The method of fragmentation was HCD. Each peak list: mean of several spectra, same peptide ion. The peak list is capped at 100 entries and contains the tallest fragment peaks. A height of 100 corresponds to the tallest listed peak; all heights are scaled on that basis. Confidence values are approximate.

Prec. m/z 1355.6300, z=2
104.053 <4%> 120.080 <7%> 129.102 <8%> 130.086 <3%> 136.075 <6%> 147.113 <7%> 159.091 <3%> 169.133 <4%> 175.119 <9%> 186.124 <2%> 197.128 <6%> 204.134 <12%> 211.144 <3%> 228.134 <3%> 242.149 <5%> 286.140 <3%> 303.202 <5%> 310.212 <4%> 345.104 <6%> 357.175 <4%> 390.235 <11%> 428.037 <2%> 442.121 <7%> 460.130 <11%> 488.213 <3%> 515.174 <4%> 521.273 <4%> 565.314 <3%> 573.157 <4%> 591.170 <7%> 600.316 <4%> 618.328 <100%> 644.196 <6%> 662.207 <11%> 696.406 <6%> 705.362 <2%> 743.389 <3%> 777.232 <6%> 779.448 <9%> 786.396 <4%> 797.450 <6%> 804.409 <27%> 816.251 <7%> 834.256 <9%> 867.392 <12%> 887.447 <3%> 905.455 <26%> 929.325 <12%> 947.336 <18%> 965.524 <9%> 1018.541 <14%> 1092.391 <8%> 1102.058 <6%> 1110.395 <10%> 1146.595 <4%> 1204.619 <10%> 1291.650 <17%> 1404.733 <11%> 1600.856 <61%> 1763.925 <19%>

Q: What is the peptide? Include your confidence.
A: DDGGDMADGLYPVLSWLTWPMSVGK - 0.99

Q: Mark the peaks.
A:
ion	m/z
imm(M)	104.053
y(1)-H2O	129.102
y(1)-NH3	130.086
imm(Y)	136.075
y(1)	147.113
imm(W)	159.091
internal-PV-CO	169.133
y(2)-H2O	186.124
internal-PV	197.128
y(2)	204.134
internal-DGL	286.140
y(3)	303.202
internal-PVL	310.212
b(4)	345.104
internal-ADGL	357.175
y(4)	390.235
b(5)-H2O	442.121
b(5)	460.130
y(5)	521.273
b(6)-H2O	573.157
b(6)	591.170
y(6)-H2O	600.316
y(6)	618.328
b(7)-H2O	644.196
b(7)	662.207
internal-PVLSWL	696.406
b(8)	777.232
y(7)-H2O	786.396
y(7)	804.409
b(9)-H2O	816.251
b(9)	834.256
y(8)-H2O	887.447
y(8)	905.455
b(10)-H2O	929.325
b(10)	947.336
y(9)	1018.541
b(11)-H2O	1092.391
b(11)	1110.395
y(10)	1204.619
y(11)	1291.650
y(12)	1404.733
y(14)	1600.856
y(15)	1763.925

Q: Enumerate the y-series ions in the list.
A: y1, y2, y3, y4, y5, y6, y7, y8, y9, y10, y11, y12, y14 and y15.

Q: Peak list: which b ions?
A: b4, b5, b6, b7, b8, b9, b10 and b11.

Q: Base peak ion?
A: The signal at m/z 618.328 corresponds to y(6), namely the last 6 residues (PMSVGK), charge 1+.

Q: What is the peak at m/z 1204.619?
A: m/z 1204.619 is y(10): the last 10 residues (WLTWPMSVGK), charge 1+.